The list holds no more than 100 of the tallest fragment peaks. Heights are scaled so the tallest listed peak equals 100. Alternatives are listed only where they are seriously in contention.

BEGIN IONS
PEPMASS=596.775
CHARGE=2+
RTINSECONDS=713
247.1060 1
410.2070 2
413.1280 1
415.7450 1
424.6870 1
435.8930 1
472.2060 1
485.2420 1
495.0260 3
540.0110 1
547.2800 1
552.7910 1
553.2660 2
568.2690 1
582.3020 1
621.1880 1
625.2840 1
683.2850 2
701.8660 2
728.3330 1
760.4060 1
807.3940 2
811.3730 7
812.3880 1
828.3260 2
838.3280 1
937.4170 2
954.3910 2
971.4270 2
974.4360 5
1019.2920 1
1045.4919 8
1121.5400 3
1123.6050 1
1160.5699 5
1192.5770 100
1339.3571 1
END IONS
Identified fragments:
568.2690 → y4
683.2850 → y5
811.3730 → y6
974.4360 → y7
1045.4919 → y8
Leading candidate: FAYKDEYEK - high, 90%
Modifications: none | Chemical formula: C56H77N11O18 | Share of listed intensity explained: 13% | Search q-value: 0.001 | Measured neutral mass: 1191.535 Da | Residues the ladder does not order: E6-K9

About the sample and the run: Species in the dataset: Caenorhabditis elegans and Homo sapiens. Sample details: strain: Flp-In T-REx 293 (HEK293-derived). Cleavage enzyme: trypsin. Mass spectrometer: timsTOF Pro.